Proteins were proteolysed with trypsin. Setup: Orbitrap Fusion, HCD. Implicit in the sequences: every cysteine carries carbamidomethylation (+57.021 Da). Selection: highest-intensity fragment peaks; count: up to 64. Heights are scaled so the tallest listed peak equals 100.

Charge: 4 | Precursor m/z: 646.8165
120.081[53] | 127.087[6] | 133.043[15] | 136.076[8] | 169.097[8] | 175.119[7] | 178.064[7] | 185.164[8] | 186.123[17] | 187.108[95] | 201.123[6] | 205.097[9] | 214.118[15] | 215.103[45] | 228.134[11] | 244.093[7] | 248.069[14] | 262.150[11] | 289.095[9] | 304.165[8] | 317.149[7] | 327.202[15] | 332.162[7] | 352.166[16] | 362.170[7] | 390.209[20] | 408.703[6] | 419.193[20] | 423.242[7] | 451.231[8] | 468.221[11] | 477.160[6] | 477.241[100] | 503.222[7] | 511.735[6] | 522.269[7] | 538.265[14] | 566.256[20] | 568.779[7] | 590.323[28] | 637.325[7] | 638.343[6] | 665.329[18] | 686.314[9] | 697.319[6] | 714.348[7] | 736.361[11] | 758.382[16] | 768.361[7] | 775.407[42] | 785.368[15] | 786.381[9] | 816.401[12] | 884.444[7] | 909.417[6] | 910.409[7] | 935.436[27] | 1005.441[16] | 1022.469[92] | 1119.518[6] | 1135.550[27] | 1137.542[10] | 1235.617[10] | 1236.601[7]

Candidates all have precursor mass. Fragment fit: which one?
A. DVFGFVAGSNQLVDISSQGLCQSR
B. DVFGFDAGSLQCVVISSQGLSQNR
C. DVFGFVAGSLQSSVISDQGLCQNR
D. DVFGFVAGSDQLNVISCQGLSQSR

(D)
Matching the b and y ions to the spectrum gives 16 for A, 6 for B, 7 for C and 18 for D.

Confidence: firm
Fragment assignments: y1 at 175.119, y2 at 262.150, y3 at 390.209, y4 at 477.241, y5 at 590.323, y7 at 775.407, y8 at 935.436, y8++ at 468.221, y9 at 1022.469, y9++ at 511.735, y10 at 1135.550, b2 at 215.103, b3 at 362.170, b4 at 419.193, b5 at 566.256, b6 at 665.329, b7 at 736.361, b12 at 1236.601, y7-NH3 at 758.382, y9-NH3 at 1005.441, y9-NH3++ at 503.222, a2 at 187.108, a5 at 538.265, int NV-CO at 186.123, int IS at 201.123, int FG at 205.097, int NV at 214.118, int LN at 228.134, int DQ at 244.093, int SC at 248.069, int CQ at 289.095, int VFG at 304.165, int LNV at 327.202, int FGF at 352.166, int VFGF at 451.231, immonium F at 120.081, immonium C(cam) at 133.043